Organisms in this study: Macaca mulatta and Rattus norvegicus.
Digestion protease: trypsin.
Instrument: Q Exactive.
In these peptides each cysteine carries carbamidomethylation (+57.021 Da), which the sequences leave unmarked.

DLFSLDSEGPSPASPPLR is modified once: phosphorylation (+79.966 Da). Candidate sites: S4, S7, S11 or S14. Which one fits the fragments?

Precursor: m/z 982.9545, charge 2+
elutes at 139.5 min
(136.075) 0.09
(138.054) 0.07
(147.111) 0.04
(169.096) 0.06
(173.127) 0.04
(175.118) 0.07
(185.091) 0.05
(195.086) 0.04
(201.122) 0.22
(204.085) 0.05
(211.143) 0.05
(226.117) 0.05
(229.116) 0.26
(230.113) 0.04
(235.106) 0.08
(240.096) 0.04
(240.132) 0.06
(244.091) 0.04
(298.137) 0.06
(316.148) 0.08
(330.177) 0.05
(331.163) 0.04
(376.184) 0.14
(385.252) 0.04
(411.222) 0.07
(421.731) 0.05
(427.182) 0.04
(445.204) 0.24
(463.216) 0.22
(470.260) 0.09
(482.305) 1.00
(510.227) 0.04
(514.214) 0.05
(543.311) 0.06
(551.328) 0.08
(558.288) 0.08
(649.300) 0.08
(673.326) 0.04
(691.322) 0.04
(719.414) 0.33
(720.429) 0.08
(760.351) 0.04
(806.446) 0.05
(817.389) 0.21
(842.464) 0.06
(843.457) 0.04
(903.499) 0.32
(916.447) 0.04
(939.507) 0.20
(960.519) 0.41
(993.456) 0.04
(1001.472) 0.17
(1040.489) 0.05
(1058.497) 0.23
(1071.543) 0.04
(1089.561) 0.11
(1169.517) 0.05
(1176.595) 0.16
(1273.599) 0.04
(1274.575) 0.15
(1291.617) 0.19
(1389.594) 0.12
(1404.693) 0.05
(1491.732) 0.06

S14 fits y5 at 649.300 and y7 at 817.389; the alternative, S11, fails to. S14 fits y7 at 817.389, y9 at 1001.472 and y10 at 1058.497; the alternative, S7, fails to. b4 at 463.216, y7 at 817.389 and y10 at 1058.497 will fit S14 but will not fit S4. The modified site is S14, giving DLFSLDSEGPSPAS[Phospho]PPLR.

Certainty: 99%
What each peak is: int PA (169.096), y1 (175.118), int PS (185.091), a2 (201.122), int PL (211.143), b2 (229.116), int FS (235.106), int SLD-H2O (298.137), int SLD (316.148), b3 (376.184), y3 (385.252), b4-H2O (445.204), b4 (463.216), y4 (482.305), y5-H3PO4 (551.328), b5-H2O (558.288), y5 (649.300), b6 (691.322), y7-H3PO4 (719.414), b7-H2O (760.351), y8-H3PO4 (806.446), y7 (817.389), y9-H3PO4 (903.499), y10-H3PO4 (960.519), y9 (1001.472), y10-H2O (1040.489), y10 (1058.497), y11-H3PO4 (1089.561), y11-H2O (1169.517), y12-H3PO4 (1176.595), y12 (1274.575), y13-H3PO4 (1291.617), y13 (1389.594), y14-H3PO4 (1404.693), y15-H3PO4 (1491.732)